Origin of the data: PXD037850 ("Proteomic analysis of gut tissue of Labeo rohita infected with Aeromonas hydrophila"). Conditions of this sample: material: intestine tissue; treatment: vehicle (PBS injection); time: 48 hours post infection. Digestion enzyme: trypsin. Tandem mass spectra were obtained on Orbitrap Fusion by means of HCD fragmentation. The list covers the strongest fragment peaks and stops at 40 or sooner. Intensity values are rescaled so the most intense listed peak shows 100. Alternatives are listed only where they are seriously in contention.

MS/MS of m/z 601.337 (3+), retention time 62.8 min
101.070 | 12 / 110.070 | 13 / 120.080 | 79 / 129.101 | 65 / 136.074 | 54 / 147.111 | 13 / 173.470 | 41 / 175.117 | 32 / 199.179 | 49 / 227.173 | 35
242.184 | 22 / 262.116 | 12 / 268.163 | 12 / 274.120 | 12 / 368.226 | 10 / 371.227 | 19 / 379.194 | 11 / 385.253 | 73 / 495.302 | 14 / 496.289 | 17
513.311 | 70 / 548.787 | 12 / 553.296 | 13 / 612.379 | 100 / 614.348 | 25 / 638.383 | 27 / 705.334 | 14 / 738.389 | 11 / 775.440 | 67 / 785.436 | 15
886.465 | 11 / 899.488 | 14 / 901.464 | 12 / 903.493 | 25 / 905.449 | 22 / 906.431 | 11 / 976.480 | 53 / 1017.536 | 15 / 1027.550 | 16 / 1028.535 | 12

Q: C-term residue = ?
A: Residue: arginine (R).

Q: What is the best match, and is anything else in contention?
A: LKEPAVFNQYVQPIR
Probability: 0.99
Lower-ranked matches: none

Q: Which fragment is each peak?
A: y5 (612.38), F immonium (120.08), y3 (385.25), y4 (513.31), y6 (775.44), Y immonium (136.07), y1 (175.12), b6 (638.38), y7 (903.49), b2 (242.18), b3 (371.23), y4-NH3 (496.29), b9 (1027.55), y8 (1017.54), y4-H2O (495.30), b8 (899.49), internal FN (262.12), Q immonium (101.07), internal PAV (268.16), y7-NH3 (886.47), y3-NH3 (368.23)

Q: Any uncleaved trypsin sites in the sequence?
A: 1 (after K2).

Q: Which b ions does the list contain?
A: b2, b3, b6, b8 and b9.

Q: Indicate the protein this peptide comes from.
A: trypsin (ROHU_037367, A0A498LY31), residues 2763 to 2777.

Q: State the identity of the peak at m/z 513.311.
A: m/z 513.311 = y4; the last 4 residues (QPIR), charge 1+.